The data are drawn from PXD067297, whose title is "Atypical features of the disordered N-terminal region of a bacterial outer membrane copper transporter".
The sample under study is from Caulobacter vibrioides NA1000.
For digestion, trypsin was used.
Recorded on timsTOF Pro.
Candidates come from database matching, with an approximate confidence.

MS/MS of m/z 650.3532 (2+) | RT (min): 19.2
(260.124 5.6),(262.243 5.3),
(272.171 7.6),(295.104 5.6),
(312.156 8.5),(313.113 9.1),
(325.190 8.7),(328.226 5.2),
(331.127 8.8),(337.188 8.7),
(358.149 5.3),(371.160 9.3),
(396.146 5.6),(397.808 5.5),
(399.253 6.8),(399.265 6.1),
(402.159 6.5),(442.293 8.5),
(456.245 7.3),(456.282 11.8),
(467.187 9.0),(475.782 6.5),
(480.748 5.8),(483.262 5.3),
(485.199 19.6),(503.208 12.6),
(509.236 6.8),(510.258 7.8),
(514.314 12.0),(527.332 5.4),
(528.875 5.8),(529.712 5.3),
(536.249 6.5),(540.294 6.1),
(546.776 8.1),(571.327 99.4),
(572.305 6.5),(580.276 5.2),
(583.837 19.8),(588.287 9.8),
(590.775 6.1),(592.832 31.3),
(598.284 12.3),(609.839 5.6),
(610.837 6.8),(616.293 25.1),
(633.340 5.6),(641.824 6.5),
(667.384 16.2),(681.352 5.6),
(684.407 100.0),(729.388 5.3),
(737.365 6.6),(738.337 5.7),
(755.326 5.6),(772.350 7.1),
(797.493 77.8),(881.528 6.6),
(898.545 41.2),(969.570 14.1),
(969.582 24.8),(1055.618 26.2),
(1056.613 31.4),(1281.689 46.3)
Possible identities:
  DQSATLIGNKPR (99%)
Mods: none; Chemical formula: C54H94N18O19; Calculated monoisotopic mass: 1298.6943 Da; Precursor error: -1.9 ppm; Explained intensity: 62%; Bonds covered: 9 of 11; Species: Caulobacter vibrioides; Neutral mass: 1298.692 Da; Peptide ends: one end was not made by the enzyme; Order not shown by the fragments: N9-K10, P11-R12
Fragment ions: 684.407 -> y6 | 571.327 -> y5 | 797.493 -> y7 | 898.545 -> y8 | 1056.613 -> y10 | 592.832 -> y11²⁺ | 616.293 -> b6 | 969.582 -> y9 | 583.837 -> y11-H2O²⁺ | 485.199 -> b5-H2O | 667.384 -> y6-NH3 | 503.208 -> b5 | 598.284 -> b6-H2O | 514.314 -> y4 | 313.113 -> b3-H2O | 331.127 -> b3 | 272.171 -> y2 | 399.253 -> y7²⁺ | 881.528 -> y8-NH3 | 402.159 -> b4 | 260.124 -> SAT internal | 729.388 -> b7